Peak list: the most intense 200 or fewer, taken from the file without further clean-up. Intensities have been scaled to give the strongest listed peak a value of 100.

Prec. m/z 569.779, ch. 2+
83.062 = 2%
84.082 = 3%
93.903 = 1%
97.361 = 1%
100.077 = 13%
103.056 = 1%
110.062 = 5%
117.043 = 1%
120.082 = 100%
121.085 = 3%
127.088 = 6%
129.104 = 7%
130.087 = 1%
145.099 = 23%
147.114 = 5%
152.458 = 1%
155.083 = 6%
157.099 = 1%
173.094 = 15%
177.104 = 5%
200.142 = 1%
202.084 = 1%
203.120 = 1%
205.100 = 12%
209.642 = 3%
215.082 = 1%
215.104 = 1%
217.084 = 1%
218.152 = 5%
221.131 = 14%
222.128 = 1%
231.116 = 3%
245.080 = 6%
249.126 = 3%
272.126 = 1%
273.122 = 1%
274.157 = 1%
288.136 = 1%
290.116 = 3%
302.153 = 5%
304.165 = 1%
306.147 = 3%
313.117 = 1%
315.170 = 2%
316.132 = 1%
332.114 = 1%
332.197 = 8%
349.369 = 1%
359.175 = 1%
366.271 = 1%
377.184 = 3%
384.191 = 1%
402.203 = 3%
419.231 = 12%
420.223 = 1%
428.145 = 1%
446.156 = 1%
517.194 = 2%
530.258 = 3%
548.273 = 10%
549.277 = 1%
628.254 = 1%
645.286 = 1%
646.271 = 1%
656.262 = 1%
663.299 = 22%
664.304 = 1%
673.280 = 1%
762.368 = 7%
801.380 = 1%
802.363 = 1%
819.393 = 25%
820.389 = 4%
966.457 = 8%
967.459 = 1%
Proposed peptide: [+42.0106]-KTFGN[+0.9840]LDW[+15.9949]V - firm, 99%
Modified residues: acetylation on the N-terminus, deamidation on N5 and oxidation on W8; Molecular formula: C53H75N11O17; Calculated mass: 1137.5342 Da; Backbone bonds with an ion: 4 of 8; Observed mass: 1137.543 Da
Fragment matches: imm K-NH3 (84.082); y1-H2O (100.077); imm F (120.082); imm F iso1 (121.085); int(FG-CO) (177.104); int(FG) (205.100); int(TF-CO) (221.131); int(TF-H2O) (231.116); int(TF) (249.126); int(TFG-H2O) (288.136); y2-H2O (302.153); int(TFG) (306.147); b3-NH3 (402.203); b3 (419.231); y4-H2O (530.258); y4 (548.273); y4 iso1 (549.277); y5-H2O (645.286); y5-NH3 (646.271); y5 (663.299); y5 iso1 (664.304); b7-H2O (801.380); b7-NH3 (802.363); b7 (819.393); b7 iso1 (820.389)

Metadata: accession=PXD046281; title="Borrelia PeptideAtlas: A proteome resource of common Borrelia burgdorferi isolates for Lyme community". The sample under study is from Borreliella burgdorferi. Sample conditions: strain: B31; time: stationary phase; method: Q Exactive.